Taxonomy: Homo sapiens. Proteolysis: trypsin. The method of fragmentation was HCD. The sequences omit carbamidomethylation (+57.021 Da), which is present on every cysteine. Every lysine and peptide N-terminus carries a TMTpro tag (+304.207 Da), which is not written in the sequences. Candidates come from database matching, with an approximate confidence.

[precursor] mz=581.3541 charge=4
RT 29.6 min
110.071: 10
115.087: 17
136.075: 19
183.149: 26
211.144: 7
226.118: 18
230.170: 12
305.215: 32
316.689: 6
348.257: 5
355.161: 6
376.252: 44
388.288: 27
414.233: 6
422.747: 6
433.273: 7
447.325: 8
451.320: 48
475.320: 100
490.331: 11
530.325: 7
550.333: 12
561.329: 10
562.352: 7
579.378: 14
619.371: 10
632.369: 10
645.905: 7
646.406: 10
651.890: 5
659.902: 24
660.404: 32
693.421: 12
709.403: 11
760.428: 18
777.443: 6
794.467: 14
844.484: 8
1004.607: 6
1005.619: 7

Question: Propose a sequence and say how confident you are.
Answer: AVPQEGKPITNQK
Reliability: 99%
Also possible: none in contention

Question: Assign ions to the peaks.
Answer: y1 451.320, y2 579.378, y3 693.421, y4 794.467, y6 1004.607, b1 376.252, b2 475.320, b7^2 659.902, y2-NH3 562.352, y4-NH3 777.443, a1 348.257, a2 447.325, internal PI-CO 183.149, internal PI 211.144, internal PQ 226.118, internal PQE 355.161, internal GK 490.331, internal EGK 619.371, internal PQEGK 844.484, cleaved tag 305.215, b7^2 iso1 660.404, y6 iso1 1005.619